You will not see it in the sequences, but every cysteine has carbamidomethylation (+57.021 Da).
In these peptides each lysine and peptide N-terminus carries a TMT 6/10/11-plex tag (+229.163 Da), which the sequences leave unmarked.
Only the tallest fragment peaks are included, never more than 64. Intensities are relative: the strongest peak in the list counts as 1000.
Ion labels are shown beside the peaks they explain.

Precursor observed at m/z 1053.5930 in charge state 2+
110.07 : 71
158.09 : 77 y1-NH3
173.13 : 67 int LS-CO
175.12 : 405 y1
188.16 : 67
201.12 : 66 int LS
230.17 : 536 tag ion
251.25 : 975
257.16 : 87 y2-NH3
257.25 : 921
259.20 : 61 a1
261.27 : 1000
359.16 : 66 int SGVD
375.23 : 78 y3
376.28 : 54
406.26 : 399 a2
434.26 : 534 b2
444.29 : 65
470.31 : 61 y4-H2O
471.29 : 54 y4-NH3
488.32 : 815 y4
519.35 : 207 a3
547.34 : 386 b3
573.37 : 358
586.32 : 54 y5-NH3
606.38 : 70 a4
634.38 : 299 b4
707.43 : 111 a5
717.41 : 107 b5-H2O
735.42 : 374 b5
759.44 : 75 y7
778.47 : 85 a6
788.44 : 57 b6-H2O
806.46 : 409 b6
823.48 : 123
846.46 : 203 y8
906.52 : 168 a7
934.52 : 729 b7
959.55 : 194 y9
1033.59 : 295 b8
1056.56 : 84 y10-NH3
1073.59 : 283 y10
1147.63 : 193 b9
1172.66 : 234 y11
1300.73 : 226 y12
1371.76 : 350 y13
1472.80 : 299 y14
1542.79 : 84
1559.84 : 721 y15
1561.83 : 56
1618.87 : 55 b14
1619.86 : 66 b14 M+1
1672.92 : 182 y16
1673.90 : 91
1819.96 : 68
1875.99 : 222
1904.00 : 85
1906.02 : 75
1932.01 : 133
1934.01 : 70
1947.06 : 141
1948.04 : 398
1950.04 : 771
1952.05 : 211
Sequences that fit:
  GFLSTAQVNLSGVDLTVR (confidence 0.99)
Mass error: +1.5 ppm; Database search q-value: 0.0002; Species: Mytilus galloprovincialis; Measured neutral mass: 2105.171 Da

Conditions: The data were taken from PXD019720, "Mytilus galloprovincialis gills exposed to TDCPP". The specimen is from Mytilus galloprovincialis. Conditions of this sample: run type: fraction series; material: gills; mixed conditions: control, solvent control (acetone) and TDCPP 10 µg/L at 7 and 28 days; extract: high pH reversed-phase peptide fraction; fraction: fraction 7. Digestion of the proteins employed trypsin. Source instrument: LTQ Orbitrap Elite.